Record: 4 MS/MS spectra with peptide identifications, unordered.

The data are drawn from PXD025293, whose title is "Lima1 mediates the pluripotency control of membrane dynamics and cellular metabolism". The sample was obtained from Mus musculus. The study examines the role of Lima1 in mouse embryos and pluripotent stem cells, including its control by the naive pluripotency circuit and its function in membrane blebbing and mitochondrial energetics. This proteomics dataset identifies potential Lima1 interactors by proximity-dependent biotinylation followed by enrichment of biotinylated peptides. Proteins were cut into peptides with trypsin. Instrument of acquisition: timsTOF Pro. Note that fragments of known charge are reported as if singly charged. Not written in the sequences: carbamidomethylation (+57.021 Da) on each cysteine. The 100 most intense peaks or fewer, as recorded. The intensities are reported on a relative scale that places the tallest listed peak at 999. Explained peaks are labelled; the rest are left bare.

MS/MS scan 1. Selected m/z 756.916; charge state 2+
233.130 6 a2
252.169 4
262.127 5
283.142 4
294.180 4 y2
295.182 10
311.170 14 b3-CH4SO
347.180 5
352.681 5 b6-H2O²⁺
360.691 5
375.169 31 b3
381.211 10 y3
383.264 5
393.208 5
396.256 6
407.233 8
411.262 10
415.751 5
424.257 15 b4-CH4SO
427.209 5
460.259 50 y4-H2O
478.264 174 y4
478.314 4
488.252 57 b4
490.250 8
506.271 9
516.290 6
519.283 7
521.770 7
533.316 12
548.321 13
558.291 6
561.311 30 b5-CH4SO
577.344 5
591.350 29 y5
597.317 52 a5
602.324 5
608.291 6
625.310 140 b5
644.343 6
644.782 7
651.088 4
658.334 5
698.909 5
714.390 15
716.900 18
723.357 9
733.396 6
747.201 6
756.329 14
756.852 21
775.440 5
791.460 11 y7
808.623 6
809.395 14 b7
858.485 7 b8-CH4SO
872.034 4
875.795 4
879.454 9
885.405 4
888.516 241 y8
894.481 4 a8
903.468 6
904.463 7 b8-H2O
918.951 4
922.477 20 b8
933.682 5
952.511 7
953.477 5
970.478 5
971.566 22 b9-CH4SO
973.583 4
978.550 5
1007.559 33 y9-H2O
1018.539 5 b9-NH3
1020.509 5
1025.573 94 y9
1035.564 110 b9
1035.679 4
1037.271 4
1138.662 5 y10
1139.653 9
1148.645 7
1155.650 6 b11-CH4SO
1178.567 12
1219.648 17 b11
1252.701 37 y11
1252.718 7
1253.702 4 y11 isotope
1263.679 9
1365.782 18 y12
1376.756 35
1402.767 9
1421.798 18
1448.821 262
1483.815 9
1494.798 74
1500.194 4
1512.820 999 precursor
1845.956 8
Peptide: M(ox)LNIHPSLLPSFK
Estimated probability: 0.99
Also possible: -
Modified residues: oxidation on M1 | Elemental formula: C70H113N17O18S | Source protein: Trifunctional purine biosynthetic protein adenosine-3 (Gart, Q64737) | Protein positions: 911-923

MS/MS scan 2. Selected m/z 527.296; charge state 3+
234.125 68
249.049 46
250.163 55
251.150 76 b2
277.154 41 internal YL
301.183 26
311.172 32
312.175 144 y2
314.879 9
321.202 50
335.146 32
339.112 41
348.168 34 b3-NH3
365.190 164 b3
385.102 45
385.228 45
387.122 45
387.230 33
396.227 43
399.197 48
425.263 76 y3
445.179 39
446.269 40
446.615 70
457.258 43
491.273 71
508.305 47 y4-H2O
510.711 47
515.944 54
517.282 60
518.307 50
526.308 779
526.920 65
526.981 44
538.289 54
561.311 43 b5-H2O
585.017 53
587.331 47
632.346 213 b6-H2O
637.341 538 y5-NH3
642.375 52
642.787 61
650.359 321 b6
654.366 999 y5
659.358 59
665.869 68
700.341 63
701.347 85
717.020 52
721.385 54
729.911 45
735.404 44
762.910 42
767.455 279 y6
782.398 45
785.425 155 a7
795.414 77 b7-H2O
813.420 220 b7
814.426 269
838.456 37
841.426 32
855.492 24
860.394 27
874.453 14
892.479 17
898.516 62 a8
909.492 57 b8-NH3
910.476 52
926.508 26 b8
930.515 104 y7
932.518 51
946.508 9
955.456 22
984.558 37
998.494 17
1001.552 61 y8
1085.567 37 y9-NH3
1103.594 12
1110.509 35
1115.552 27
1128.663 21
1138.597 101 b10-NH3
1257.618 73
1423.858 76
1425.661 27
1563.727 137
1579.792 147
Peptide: IHNLTAYLQTLHR
Estimated probability: 0.99
Also possible: -
Modified residues: none | Elemental formula: C71H114N22O19 | Source protein: Vacuolar protein sorting-associated protein 11 homolog (Vps11, Q91W86) | Protein positions: 433-445

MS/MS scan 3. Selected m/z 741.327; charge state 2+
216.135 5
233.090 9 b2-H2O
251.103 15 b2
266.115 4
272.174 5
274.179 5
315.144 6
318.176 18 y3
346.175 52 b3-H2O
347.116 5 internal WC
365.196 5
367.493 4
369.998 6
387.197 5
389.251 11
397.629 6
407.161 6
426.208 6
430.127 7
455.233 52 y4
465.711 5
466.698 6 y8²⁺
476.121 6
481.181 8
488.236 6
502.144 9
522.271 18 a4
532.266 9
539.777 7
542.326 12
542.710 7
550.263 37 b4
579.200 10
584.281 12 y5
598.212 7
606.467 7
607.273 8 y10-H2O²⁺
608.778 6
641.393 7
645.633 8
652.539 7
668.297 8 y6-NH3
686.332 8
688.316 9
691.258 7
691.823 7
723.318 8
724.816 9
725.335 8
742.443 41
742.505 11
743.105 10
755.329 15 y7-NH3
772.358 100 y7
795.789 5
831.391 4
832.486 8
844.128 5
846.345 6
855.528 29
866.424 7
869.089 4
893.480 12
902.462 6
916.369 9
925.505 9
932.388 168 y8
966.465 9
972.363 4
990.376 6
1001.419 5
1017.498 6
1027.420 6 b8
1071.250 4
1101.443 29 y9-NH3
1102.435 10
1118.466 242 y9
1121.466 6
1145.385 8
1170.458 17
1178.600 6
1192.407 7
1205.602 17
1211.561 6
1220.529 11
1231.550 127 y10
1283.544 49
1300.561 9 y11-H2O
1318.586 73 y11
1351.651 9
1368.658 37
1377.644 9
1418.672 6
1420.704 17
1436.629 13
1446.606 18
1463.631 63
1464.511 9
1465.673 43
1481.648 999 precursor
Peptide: YSIWCSTEHGNK
Estimated probability: 0.99
Also possible: -
Modified residues: only the fixed ones | Elemental formula: C64H92N18O21S

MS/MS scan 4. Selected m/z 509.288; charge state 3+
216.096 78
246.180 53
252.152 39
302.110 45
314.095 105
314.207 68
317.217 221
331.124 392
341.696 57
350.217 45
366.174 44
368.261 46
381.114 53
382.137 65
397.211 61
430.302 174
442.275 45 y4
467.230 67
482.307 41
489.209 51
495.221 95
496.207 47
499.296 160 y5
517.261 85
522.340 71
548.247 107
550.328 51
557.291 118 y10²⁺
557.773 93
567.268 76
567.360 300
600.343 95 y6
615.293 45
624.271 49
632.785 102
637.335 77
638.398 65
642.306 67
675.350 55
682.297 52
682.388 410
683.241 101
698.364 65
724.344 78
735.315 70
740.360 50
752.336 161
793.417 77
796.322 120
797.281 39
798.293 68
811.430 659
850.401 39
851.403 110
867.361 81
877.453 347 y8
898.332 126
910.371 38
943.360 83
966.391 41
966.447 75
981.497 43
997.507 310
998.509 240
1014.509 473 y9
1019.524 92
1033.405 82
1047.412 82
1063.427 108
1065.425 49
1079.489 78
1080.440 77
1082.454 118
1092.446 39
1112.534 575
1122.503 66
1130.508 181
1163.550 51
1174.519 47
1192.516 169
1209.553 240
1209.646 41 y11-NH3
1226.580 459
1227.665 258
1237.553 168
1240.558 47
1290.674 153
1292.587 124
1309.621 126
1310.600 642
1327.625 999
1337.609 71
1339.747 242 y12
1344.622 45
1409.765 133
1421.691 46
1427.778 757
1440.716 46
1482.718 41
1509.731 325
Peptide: VSLLVHYNTGGIPR
Estimated probability: 0.90
Also possible: -
Modified residues: none | Elemental formula: C69H112N20O19 | Source protein: Ubiquitin carboxyl-terminal hydrolase 37 (Usp37, Q8C0R0) | Protein positions: 36-49